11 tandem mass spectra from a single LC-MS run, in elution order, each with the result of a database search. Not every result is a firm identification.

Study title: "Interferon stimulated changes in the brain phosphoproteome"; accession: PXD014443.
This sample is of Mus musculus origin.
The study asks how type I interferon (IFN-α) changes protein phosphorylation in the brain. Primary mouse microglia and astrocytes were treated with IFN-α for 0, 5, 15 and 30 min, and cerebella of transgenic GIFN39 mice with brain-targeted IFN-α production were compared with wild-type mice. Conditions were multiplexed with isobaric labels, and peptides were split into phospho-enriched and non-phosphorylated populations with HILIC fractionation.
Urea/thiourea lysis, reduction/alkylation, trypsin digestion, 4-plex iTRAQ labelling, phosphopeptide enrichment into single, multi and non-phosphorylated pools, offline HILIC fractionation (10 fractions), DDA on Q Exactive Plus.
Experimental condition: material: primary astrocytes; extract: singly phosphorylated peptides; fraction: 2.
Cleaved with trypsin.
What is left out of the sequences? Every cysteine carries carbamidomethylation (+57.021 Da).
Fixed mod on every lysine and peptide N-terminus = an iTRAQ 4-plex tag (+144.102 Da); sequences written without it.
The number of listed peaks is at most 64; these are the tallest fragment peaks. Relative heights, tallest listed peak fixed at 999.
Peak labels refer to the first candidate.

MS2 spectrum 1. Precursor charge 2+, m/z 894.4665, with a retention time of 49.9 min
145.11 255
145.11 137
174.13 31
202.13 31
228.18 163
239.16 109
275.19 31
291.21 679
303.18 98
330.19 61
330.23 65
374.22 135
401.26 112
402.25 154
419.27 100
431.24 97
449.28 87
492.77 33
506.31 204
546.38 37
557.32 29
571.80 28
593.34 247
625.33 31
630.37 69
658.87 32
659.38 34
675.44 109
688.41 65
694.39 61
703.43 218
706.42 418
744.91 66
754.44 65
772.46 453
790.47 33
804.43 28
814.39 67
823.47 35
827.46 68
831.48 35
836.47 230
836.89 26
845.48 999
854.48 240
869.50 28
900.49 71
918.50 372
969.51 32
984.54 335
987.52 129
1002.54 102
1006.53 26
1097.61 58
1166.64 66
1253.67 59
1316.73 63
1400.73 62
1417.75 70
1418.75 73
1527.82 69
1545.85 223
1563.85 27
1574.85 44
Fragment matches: 291.21 is y1 +K, 419.27 is y2 +Q, 506.31 is y3 +S, 593.34 is y4 +S, 706.42 is y5 +L, 918.50 is y7 +PD, 202.13 is b1 +G, 303.18 is b2 +T, 374.22 is b3 +A, 431.24 is b4 +G, 703.43 is b5 +K, 401.26 is y2-H2O, 402.25 is y2-NH3, 688.41 is y5-H2O, 804.43 is y6-NH3, 900.49 is y7-H2O, 987.52 is y8-H3PO4, 630.37 is y9-H3PO4^2+, 1316.73 is y10-H3PO4, 658.87 is y10-H3PO4^2+, 694.39 is y11-H3PO4^2+, 744.91 is y12-H3PO4^2+, 772.46 is b6-H3PO4, 869.50 is b7-H3PO4, 984.54 is b8-H3PO4, 492.77 is b8-H3PO4^2+, 1097.61 is b9-H3PO4, 174.13 is a1, 275.19 is a2, 675.44 is a5, 845.48 is precursor-H3PO4^2+, 330.23 is internal GK, 145.11 is whole tag, 659.38 is y10-H3PO4^2+ isotope
Match: GTAGKS[Phospho]PDLSSQK (0.99)
Formula: C64[13C]9H127N19[15N]3O27P
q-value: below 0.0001
Protein match: 1-phosphatidylinositol 3-phosphate 5-kinase (Pikfyve, Q9Z1T6)
Protein's organism: Mus musculus

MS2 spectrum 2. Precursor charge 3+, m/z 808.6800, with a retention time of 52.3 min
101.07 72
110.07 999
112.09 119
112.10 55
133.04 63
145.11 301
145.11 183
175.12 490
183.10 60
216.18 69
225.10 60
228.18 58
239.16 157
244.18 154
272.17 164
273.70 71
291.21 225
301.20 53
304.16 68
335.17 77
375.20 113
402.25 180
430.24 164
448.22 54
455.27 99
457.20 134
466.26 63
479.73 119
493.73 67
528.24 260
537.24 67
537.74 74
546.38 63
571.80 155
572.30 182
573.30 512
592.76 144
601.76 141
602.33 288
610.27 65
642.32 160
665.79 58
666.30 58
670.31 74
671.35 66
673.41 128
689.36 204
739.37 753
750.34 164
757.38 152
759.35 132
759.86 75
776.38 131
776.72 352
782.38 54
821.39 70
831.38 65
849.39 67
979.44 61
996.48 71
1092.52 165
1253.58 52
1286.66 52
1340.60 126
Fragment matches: 175.12 is y1 +R, 304.16 is y2 +E, 375.20 is y3 +A, 573.30 is y5 +PT, 244.18 is b1 +V, 402.25 is b3 +AS, 602.33 is b5 +AE, 689.36 is b6 +S, 849.39 is b7 +C, 493.73 is b8^2+ +H, 537.24 is b9^2+ +S, 601.76 is b10^2+ +E, 665.79 is b11^2+ +Q, 642.32 is y6-H3PO4, 739.37 is y7-H3PO4, 996.48 is y9-H3PO4, 1253.58 is y11-H3PO4, 1340.60 is y12-H3PO4, 455.27 is b4-H2O, 671.35 is b6-H2O, 831.38 is b7-H2O, 528.24 is b9-H2O^2+, 592.76 is b10-H2O^2+, 216.18 is a1, 821.39 is a7, 225.10 is internal HS, 101.07 is imm Q, 110.07 is imm H, 112.09 is imm R-NH3, 133.04 is imm C(cam), 145.11 is whole tag, 537.74 is b9^2+ isotope, 666.30 is b11^2+ isotope
Match: VASAESCHSEQQEPS[Phospho]PTAER (0.99)
Formula: C91[13C]3H151N29[15N]O41PS
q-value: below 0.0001
Protein match: Alpha- and gamma-adaptin-binding protein p34 (Aagab, Q8R2R3)
Protein's organism: Mus musculus

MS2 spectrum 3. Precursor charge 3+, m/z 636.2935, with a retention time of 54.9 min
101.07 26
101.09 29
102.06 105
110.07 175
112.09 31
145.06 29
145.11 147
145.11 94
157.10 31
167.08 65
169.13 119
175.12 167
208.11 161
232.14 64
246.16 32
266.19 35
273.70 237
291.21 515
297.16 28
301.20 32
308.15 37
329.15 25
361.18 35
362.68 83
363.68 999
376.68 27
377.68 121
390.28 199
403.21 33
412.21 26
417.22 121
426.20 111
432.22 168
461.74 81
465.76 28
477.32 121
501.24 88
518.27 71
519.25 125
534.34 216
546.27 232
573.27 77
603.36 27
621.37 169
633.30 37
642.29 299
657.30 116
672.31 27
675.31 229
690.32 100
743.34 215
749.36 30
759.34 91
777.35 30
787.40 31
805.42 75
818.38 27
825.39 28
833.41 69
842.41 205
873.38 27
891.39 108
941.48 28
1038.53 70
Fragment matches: 291.21 is y1 +K, 390.28 is y2 +V, 477.32 is y3 +S, 534.34 is y4 +G, 621.37 is y5 +S, 246.16 is b1 +T, 417.22 is b3 +GN, 546.27 is b4 +E, 633.30 is b5 +S, 690.32 is b6 +G, 777.35 is b7 +S, 891.39 is b8 +N, 603.36 is y5-H2O, 805.42 is y7-H3PO4, 403.21 is y7-H3PO4^2+, 672.31 is b6-H2O, 759.34 is b7-H2O, 873.38 is b8-H2O, 518.27 is a4, 749.36 is a7, 102.06 is imm E, 145.11 is whole tag
Match: TGNESGSNLS[Phospho]DSGSVK (0.95)
Formula: C67[13C]6H124N21[15N]2O34P

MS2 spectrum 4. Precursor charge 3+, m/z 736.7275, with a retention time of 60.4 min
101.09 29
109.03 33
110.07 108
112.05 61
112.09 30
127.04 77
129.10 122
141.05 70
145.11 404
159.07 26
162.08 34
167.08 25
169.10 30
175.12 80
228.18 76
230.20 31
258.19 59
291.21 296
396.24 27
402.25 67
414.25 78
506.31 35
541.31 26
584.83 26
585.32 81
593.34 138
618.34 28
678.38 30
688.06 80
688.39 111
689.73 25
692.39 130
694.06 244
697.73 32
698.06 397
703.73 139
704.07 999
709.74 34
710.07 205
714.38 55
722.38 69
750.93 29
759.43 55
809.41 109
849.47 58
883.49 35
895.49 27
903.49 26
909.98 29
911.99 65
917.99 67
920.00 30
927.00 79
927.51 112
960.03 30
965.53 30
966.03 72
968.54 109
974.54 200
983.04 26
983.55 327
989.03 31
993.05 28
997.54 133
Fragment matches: 291.21 is y1 +K, 506.31 is y3 +SQ, 593.34 is y4 +S, 722.38 is y5 +E, 809.41 is y6 +S, 541.31 is y7^2+ +K, 584.83 is y8^2+ +S, 714.38 is y11^2+ +AST, 258.19 is b1 +L, 402.25 is y2-NH3, 883.49 is y14-H3PO4^2+, 927.00 is y15-H3PO4^2+, 414.25 is b3-H3PO4, 759.43 is b12-H3PO4^2+, 230.20 is a1, 704.07 is precursor-H3PO4^3+, 112.09 is imm R-NH3, 145.11 is whole tag, 927.51 is y15-H3PO4^2+ isotope
Match: LSS[Phospho]LRASTSKSESSQK (0.70) or LSSLRAS[Phospho]TSKSESSQK (0.10) or LS[Phospho]SLRASTSKSESSQK (0.10) or LSSLRAST[Phospho]SKSESSQK (0.05)
Same sequence; the site is what is uncertain.
Protein match: Small ribosomal subunit protein eS6 (Rps6, P62754)
Protein's organism: Mus musculus

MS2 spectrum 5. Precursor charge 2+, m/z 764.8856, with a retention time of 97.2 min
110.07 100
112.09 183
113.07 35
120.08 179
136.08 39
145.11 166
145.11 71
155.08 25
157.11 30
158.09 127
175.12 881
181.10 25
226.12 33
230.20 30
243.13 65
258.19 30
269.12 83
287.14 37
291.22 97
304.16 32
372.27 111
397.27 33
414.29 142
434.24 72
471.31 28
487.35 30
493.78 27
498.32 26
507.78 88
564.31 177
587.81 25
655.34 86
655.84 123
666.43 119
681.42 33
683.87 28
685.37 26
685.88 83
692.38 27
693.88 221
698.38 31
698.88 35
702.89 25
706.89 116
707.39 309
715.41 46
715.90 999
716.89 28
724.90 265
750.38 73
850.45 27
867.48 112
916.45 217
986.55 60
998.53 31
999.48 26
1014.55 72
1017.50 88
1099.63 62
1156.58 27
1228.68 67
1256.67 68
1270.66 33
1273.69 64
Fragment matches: 175.12 is y1 +R, 304.16 is y2 +E, 564.31 is y4 +FL, 750.38 is y6 +GE, 258.19 is b1 +I, 414.29 is b2 +R, 157.11 is y1-H2O, 158.09 is y1-NH3, 287.14 is y2-NH3, 916.45 is y8-H3PO4, 1017.50 is y9-H3PO4, 397.27 is b2-NH3, 498.32 is b3-NH3, 681.42 is b5-H3PO4, 867.48 is b7-H3PO4, 434.24 is b7-H3PO4^2+, 1014.55 is b8-H3PO4, 507.78 is b8-H3PO4^2+, 1256.67 is b10-H3PO4, 230.20 is a1, 487.35 is a3, 715.90 is precursor-H3PO4^2+, 243.13 is internal LE, 112.09 is imm R-NH3, 120.08 is imm F, 145.11 is whole tag
Match: IRTPS[Phospho]GEFLER (0.95)
Formula: C61[13C]3H106N18[15N]O22P
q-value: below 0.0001
Protein match: FAS-associated factor 1 (Faf1, P54731)
Protein's organism: Mus musculus

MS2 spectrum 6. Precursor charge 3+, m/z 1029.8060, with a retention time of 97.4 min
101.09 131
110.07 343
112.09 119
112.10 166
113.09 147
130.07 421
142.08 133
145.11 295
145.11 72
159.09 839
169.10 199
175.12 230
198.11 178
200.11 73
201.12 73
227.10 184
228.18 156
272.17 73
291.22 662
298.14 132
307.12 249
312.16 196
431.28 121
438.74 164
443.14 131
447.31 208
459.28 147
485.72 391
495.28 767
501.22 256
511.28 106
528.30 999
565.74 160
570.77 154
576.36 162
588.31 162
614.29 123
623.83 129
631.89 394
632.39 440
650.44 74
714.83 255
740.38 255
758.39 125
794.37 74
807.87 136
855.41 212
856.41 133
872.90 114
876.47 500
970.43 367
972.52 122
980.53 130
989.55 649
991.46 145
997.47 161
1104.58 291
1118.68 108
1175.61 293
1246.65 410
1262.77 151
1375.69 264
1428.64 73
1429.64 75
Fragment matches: 291.22 is y1 +K, 447.31 is y2 +R, 576.36 is y3 +E, 876.47 is y6 +GNE, 438.74 is y6^2+, 989.55 is y7 +L, 495.28 is y7^2+, 1104.58 is y8 +D, 1175.61 is y9 +A, 588.31 is y9^2+, 1246.65 is y10 +A, 623.83 is y10^2+, 1375.69 is y11 +E, 459.28 is b3 +RSA, 972.52 is y7-NH3, 528.30 is b4-H3PO4, 740.38 is b6-H3PO4, 855.41 is b7-H3PO4, 970.43 is b8-H3PO4, 485.72 is b8-H3PO4^2+, 570.77 is b10-H3PO4^2+, 614.29 is b11-H3PO4^2+, 1428.64 is b13-H3PO4, 714.83 is b13-H3PO4^2+, 807.87 is b14-H3PO4^2+, 431.28 is a3, 443.14 is internal PDDD, 112.09 is imm R-NH3, 159.09 is imm W, 145.11 is whole tag, 1429.64 is b13-H3PO4 isotope
Match: RSAS[Phospho]PDDDLGSSNWEAADLGNEERK (0.95)
Formula: C118[13C]6H196N37[15N]2O51P
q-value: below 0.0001
Protein match: Small acidic protein (Smap, Q9R0P4)
Protein's organism: Mus musculus

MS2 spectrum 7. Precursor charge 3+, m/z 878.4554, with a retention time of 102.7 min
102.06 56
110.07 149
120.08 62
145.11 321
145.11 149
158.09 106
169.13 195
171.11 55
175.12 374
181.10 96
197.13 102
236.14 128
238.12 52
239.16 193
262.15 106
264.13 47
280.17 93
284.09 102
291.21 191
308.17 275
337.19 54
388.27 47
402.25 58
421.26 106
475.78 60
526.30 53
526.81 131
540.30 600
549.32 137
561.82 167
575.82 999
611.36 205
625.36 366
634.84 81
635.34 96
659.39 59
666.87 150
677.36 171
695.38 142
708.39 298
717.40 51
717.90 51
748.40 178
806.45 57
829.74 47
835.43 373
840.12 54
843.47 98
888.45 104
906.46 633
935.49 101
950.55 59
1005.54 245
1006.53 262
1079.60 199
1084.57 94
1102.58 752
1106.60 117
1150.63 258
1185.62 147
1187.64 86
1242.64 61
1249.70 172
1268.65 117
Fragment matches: 175.12 is y1 +R, 262.15 is y2 +S, 677.36 is y6, 748.40 is y7 +A, 835.43 is y8 +S, 906.46 is y9 +A, 1005.54 is y10 +V, 1102.58 is y11 +P, 308.17 is b1 +Y, 421.26 is b2 +L, 549.32 is b3 +Q, 950.55 is b5 +EK, 475.78 is b5^2+, 1079.60 is b6 +E, 540.30 is b6^2+, 1150.63 is b7 +A, 575.82 is b7^2+, 1249.70 is b8 +V, 625.36 is b8^2+, 158.09 is y1-NH3, 888.45 is y9-H2O, 1084.57 is y11-H2O, 1185.62 is y12-H3PO4, 666.87 is b9-H2O^2+, 717.40 is b10-H3PO4^2+, 169.13 is internal PV-CO, 171.11 is internal AV, 197.13 is internal PV, 402.25 is internal EK, 102.06 is imm E, 145.11 is whole tag, 717.90 is b10-H3PO4^2+ isotope, 1006.53 is y10 isotope
Match: YLQEKEAVTT[Phospho]PVASATQSVSR (0.75) or YLQEKEAVT[Phospho]TPVASATQSVSR (0.25)
Same sequence; the site is what is uncertain.
Protein match: Retinoblastoma-like protein 1 (Rbl1, Q64701)
Protein's organism: Mus musculus

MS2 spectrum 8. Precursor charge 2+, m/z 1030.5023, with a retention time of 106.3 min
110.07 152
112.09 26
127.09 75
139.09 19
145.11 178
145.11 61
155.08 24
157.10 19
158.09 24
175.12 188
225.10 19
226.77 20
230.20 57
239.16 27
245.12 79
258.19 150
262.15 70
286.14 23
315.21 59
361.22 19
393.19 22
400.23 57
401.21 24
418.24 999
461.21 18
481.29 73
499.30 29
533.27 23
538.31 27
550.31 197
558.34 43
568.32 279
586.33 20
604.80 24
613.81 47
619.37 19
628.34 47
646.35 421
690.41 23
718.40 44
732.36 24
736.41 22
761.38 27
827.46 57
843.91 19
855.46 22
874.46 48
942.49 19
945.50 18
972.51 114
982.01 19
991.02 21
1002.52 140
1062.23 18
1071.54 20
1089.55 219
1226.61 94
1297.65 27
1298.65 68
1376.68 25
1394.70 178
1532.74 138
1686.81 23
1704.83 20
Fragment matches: 175.12 is y1 +R, 262.15 is y2 +S, 361.22 is y3 +V, 418.24 is y4 +G, 533.27 is y5 +D, 646.35 is y6 +L, 761.38 is y7 +D, 874.46 is y8 +L, 945.50 is y9 +A, 1002.52 is y10 +G, 1089.55 is y11 +S, 1226.61 is y12 +H, 613.81 is y12^2+, 1297.65 is y13 +A, 1394.70 is y14 +P, 258.19 is b1 +L, 315.21 is b2 +G, 499.30 is b4 +PS, 158.09 is y1-NH3, 245.12 is y2-NH3, 400.23 is y4-H2O, 401.21 is y4-NH3, 628.34 is y6-H2O, 1071.54 is y11-H2O, 604.80 is y12-H2O^2+, 1376.68 is y14-H2O, 732.36 is y15-H3PO4^2+, 1704.83 is y18-H3PO4, 481.29 is b4-H2O, 568.32 is b5-H3PO4, 736.41 is b7-H3PO4, 230.20 is a1, 127.09 is internal GP-CO, 155.08 is internal GP, 157.10 is internal GV, 225.10 is internal HS, 286.14 is internal LDG, 393.19 is internal PAHS, 110.07 is imm H, 112.09 is imm R-NH3, 145.11 is whole tag
Match: LGPSS[Phospho]PAHSGALDLDGVSR (0.99)
Formula: C81[13C]3H139N25[15N]O32P
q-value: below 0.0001
Protein match: SH3 and PX domain-containing protein 2B (Sh3pxd2b, A2AAY5)
Protein's organism: Mus musculus

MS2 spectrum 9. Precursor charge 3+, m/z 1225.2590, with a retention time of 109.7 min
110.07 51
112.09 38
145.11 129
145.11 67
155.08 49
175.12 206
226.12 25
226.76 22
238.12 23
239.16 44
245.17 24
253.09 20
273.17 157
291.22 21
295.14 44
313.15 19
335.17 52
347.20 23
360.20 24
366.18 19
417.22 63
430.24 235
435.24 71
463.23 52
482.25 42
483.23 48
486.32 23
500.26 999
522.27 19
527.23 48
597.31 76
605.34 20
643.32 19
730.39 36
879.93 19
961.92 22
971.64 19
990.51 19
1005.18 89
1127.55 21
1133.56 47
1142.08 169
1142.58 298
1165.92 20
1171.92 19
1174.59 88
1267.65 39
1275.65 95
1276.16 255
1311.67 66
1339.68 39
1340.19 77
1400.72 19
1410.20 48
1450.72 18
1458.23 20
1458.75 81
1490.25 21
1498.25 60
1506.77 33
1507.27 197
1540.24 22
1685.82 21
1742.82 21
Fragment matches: 175.12 is y1 +R, 990.51 is y10, 1174.59 is y12 +PS, 879.93 is y19^2+, 1142.08 is y25^2+, 1275.65 is y28^2+ +PGI, 1339.68 is y30^2+ +GA, 1490.25 is y33^2+ +PGM[Oxidation], 273.17 is b1 +Q, 360.20 is b2 +S, 417.22 is b3 +G, 1133.56 is y25-NH3^2+, 1458.23 is y33-CH4SO^2+, 500.26 is b4-H3PO4, 597.31 is b5-H3PO4, 245.17 is a1, 155.08 is internal PG, 226.12 is internal GAP, 313.15 is internal PGAS, 527.23 is internal PPGM[Oxidation]GA, 112.09 is imm R-NH3, 145.11 is whole tag, 1142.58 is y25^2+ isotope, 1276.16 is y28^2+ isotope, 1340.19 is y30^2+ isotope
Match: QSGT[Phospho]PPGM[Oxidation]GAPGIPGASIVGGAGGREPSTTSGGGQLNR (0.90)
Formula: C145[13C]3H246N48[15N]O56PS
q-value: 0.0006
Protein match: RAB11-binding protein RELCH (Relch, Q148V7)
Protein's organism: Mus musculus

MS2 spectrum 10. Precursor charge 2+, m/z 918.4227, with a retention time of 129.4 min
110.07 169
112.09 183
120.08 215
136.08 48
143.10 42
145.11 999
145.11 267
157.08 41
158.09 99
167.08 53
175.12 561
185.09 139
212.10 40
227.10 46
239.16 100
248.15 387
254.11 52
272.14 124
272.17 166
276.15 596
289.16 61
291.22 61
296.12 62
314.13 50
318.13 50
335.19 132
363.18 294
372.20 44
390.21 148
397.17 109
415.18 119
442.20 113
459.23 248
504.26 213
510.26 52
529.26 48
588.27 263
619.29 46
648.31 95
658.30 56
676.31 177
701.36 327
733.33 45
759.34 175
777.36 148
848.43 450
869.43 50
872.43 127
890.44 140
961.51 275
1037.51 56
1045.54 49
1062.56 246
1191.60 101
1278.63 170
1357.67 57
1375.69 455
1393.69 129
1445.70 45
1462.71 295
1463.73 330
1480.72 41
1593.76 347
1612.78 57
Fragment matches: 175.12 is y1 +R, 289.16 is y2 +N, 390.21 is y3 +T, 276.15 is b1 +M, 363.18 is b2 +S, 676.31 is b5 +PSE, 777.36 is b6 +T, 890.44 is b7 +L, 1037.51 is b8 +F, 158.09 is y1-NH3, 272.14 is y2-NH3, 372.20 is y3-H2O, 459.23 is y4-H3PO4, 588.27 is y5-H3PO4, 701.36 is y6-H3PO4, 848.43 is y7-H3PO4, 961.51 is y8-H3PO4, 1062.56 is y9-H3PO4, 1191.60 is y10-H3PO4, 1278.63 is y11-H3PO4, 1375.69 is y12-H3PO4, 1462.71 is y13-H3PO4, 529.26 is b4-H2O, 658.30 is b5-H2O, 759.34 is b6-H2O, 872.43 is b7-H2O, 248.15 is a1, 335.19 is a2, 648.31 is a5, 869.43 is precursor-H3PO4^2+, 167.08 is internal SP-H2O, 185.09 is internal SP, 296.12 is internal PSE-H2O, 314.13 is internal PSE, 318.13 is internal SET, 415.18 is internal PSET, 112.09 is imm R-NH3, 120.08 is imm F, 145.11 is whole tag, 1463.73 is y13-H3PO4 isotope
Match: MSPSETLFLES[Phospho]TNR (0.85) or MSPSETLFLEST[Phospho]NR (0.15)
Same sequence; the site is what is uncertain.
Formula: C72[13C]3H123N19[15N]O29PS
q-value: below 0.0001
Protein match: Ras-related GTP-binding protein D (Rragd, Q7TT45)
Protein's organism: Mus musculus

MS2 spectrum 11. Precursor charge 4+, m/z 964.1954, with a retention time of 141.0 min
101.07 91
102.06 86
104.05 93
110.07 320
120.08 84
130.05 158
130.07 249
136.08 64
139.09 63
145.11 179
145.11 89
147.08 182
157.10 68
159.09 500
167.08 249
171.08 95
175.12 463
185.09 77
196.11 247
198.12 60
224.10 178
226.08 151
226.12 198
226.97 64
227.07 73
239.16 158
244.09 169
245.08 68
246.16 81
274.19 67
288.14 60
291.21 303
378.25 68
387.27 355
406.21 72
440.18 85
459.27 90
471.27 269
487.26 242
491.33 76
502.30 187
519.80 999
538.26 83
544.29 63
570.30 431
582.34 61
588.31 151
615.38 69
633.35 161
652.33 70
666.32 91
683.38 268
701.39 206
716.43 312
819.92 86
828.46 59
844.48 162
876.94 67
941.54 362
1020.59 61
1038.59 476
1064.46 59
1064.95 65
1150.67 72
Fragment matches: 175.12 is y1 +R, 274.19 is y2 +V, 387.27 is y3 +L, 502.30 is y4 +D, 615.38 is y5 +L, 716.43 is y6 +T, 844.48 is y7 +Q, 941.54 is y8 +P, 471.27 is y8^2+, 1038.59 is y9 +P, 519.80 is y9^2+, 246.16 is b1 +T, 538.26 is b3 +YE, 666.32 is b4 +Q, 1150.67 is b7 +IKV, 633.35 is b8^2+ +D, 1020.59 is y9-H2O, 652.33 is internal PPQTLD, 101.07 is imm Q, 102.06 is imm E, 136.08 is imm Y, 145.11 is whole tag
Match: TYEQIKVDENENCS[Phospho]SLGS[Phospho]PSEPPQTLDLVR (0.25) or TYEQIKVDENENCSS[Phospho]LGS[Phospho]PSEPPQTLDLVR (0.25) or TYEQIKVDENENCSSLGS[Phospho]PS[Phospho]EPPQTLDLVR (0.20) or TYEQIKVDENENCS[Phospho]S[Phospho]LGSPSEPPQTLDLVR (0.05)
Same sequence; the site is what is uncertain.